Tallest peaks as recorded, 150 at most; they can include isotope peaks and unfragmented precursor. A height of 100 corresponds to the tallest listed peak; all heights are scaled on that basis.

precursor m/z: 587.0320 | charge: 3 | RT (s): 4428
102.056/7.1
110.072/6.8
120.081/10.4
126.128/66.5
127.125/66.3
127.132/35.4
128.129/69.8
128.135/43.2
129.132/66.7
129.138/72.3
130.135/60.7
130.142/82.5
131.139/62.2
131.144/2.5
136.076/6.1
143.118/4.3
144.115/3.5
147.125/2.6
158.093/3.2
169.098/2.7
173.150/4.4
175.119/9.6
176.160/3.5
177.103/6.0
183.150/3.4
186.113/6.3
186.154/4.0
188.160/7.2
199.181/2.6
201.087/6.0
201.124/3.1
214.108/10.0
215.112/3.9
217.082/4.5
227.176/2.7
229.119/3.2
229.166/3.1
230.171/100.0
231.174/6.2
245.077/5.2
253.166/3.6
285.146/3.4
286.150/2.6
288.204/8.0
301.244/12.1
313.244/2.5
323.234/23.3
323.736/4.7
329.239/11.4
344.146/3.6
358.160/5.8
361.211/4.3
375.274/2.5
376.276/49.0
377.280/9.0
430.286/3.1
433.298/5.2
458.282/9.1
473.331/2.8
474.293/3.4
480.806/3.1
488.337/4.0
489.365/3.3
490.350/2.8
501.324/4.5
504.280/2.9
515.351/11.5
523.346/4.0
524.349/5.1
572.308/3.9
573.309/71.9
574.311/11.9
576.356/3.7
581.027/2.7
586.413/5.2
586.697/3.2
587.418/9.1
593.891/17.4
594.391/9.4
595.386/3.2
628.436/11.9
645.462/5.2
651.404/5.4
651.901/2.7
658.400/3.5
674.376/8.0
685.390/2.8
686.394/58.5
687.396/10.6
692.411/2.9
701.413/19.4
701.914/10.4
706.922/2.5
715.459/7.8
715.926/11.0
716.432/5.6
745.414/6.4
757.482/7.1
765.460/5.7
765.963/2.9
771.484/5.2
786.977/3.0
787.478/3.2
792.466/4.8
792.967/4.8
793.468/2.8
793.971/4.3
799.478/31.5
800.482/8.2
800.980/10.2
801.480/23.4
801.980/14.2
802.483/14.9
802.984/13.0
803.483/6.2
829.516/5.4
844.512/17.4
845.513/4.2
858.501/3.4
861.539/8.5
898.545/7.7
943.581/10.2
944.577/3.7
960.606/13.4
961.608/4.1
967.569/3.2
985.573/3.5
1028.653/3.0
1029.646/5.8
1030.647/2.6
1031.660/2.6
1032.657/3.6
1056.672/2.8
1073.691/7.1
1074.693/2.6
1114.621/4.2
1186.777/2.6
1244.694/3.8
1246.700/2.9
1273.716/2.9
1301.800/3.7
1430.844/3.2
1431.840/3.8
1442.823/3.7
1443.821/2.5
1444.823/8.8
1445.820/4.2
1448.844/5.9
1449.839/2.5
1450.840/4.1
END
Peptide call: [TMT6plex]-VEDLIVSELRK[TMT6plex]
Estimated confidence: near certain, 99%
Runners-up: nothing close
Modified residues: a TMT 6/10/11-plex tag on the N-terminus and a TMT 6/10/11-plex tag on K11; Molecular formula: C73[13C]8H141N17[15N]2O23; Theoretical neutral mass: 1758.0657 Da; Error: +4.8 ppm; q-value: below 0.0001; Taxon: Mus musculus; Observed mass: 1758.074 Da; Order not shown by the fragments: L9-R10
Ions assigned:
| m/z | ion |
|---|---|
| 376.276 | y1 +K[TMT6plex] |
| 645.462 | y3 +LR |
| 323.234 | y3^2 |
| 861.539 | y5 +SE |
| 960.606 | y6 +V |
| 480.806 | y6^2 |
| 1073.691 | y7 +I |
| 1186.777 | y8 +L |
| 593.891 | y8^2 |
| 1301.800 | y9 +D |
| 651.404 | y9^2 |
| 1430.844 | y10 +E |
| 715.926 | y10^2 |
| 329.239 | b1 +[TMT6plex]-V |
| 458.282 | b2 +E |
| 573.309 | b3 +D |
| 686.394 | b4 +L |
| 799.478 | b5 +I |
| 898.545 | b6 +V |
| 985.573 | b7 +S |
| 1114.621 | b8 +E |
| 692.411 | b10^2 +LR |
| 515.351 | y2-NH3 |
| 628.436 | y3-NH3 |
| 757.482 | y4-NH3 |
| 844.512 | y5-NH3 |
| 943.581 | y6-NH3 |
| 1056.672 | y7-NH3 |
| 706.922 | y10-H2O^2 |
| 967.569 | b7-H2O |
| 301.244 | a1 |
| 430.286 | a2 |
| 658.400 | a4 |
| 771.484 | a5 |
| 581.027 | prec-H2O^3 |
| 199.181 | int. LI-CO |
| 201.124 | int. DL-CO |
| 217.082 | int. SE |
| 227.176 | int. LI |
| 229.119 | int. DL |
| 245.077 | int. ED |
| 358.160 | int. EDL |
| 102.056 | imm. E |
| 230.171 | cleaved tag |
| 126.128 | reporter ion |
| 127.125 | reporter ion |
| 127.132 | reporter ion |
| 128.129 | reporter ion |
| 128.135 | reporter ion |
| 129.132 | reporter ion |
| 129.138 | reporter ion |
| 130.135 | reporter ion |
| 130.142 | reporter ion |
| 131.139 | reporter ion |
| 131.144 | reporter ion |
| 231.174 | cleaved tag isotope |
| 323.736 | y3^2 isotope |
| 377.280 | y1 isotope |
| 574.311 | b3 isotope |
| 594.391 | y8^2 isotope |
| 651.901 | y9^2 isotope |
| 687.396 | b4 isotope |
| 716.432 | y10^2 isotope |
| 800.482 | b5 isotope |
| 845.513 | y5-NH3 isotope |
| 944.577 | y6-NH3 isotope |
| 961.608 | y6 isotope |
| 1074.693 | y7 isotope |
| 1431.840 | y10 isotope |

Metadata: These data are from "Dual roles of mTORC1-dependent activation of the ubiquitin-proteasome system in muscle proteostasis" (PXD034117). Source organism: Mus musculus. Experimental condition: material: skeletal muscle. Digestion was done with trypsin. Source instrument: Q Exactive HF.